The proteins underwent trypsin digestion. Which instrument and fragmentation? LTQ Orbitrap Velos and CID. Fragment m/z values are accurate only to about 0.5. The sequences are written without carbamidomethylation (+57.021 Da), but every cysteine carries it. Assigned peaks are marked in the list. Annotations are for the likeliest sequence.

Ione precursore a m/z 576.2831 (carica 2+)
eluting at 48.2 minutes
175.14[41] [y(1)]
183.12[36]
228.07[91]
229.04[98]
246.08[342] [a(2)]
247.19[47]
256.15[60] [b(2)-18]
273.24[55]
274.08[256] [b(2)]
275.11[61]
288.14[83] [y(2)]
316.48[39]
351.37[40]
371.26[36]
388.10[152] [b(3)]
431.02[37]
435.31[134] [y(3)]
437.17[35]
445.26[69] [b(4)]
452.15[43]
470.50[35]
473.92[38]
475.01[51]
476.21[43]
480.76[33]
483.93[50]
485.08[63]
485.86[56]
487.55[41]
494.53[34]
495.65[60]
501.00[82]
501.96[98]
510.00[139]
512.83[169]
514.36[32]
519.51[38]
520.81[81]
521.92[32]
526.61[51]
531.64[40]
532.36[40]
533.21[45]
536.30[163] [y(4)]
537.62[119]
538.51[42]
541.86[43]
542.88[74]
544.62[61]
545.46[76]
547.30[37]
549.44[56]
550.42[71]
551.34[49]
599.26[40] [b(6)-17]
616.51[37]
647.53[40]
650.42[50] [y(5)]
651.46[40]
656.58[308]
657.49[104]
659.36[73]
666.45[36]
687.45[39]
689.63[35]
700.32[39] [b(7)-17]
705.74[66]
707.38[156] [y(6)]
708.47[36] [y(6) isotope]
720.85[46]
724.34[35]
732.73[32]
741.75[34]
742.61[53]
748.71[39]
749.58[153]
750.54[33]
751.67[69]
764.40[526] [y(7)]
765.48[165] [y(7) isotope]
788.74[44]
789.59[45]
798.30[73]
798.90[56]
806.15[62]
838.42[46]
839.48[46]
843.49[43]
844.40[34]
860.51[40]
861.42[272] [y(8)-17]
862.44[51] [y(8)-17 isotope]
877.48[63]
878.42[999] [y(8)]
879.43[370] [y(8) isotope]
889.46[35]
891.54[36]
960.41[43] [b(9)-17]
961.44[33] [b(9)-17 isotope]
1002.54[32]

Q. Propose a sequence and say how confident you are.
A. CLNGGNTFIR
Reliability: 99%

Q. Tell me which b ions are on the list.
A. b2, b3 and b4.

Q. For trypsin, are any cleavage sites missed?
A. None.

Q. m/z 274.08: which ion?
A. At m/z 274.08: b(2), corresponding to the first 2 residues (CL), charge 1+.